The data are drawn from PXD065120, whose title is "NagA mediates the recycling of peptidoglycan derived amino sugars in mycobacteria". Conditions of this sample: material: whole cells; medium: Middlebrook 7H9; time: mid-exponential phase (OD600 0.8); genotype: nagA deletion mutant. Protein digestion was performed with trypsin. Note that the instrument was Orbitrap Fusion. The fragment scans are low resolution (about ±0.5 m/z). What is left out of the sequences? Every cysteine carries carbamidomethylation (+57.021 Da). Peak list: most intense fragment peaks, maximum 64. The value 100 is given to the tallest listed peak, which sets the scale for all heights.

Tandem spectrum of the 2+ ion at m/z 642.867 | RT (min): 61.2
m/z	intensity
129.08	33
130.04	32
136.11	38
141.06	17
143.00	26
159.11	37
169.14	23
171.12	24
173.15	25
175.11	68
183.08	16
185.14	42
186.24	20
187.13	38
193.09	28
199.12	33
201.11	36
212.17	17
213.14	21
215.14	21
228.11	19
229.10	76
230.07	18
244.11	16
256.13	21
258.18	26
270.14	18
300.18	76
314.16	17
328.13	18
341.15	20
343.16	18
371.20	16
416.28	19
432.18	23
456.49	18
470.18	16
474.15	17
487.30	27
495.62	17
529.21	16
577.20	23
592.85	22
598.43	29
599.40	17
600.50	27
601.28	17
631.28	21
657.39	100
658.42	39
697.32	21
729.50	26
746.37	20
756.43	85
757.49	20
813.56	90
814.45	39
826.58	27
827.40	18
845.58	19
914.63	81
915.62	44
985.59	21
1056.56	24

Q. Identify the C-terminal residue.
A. Arginine, R.

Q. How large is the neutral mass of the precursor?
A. M = (m/z − 1.00728) × 2 = 1283.719 Da.

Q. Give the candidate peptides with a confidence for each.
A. IDAATGVGLAQLR
Match probability: 0.99
Next best: none in contention

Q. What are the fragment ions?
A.
ion	m/z
y6	657.39
y8	813.56
y7	756.43
y9	914.63
b2	229.10
b3	300.18
y1	175.11
y9+i	915.62
y6+i	658.42
y8+i	814.45
a2	201.11
y4	487.30
y5	600.50
y11	1056.56
y10	985.59
y7+i	757.49
y3	416.28
a4	343.16
y2-H2O	270.14
b4	371.20
b6	529.21

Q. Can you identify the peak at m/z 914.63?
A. The peak at m/z 914.63 is the ion y9, which here means the last 9 residues (TGVGLAQLR), charge 1+.

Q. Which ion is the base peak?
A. m/z 657.39 is identified as y6, representing the last 6 residues (GLAQLR), charge 1+.

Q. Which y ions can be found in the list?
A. y1, y3, y4, y5, y6, y7, y8, y9, y10 and y11.

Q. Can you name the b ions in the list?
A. b2, b3, b4 and b6.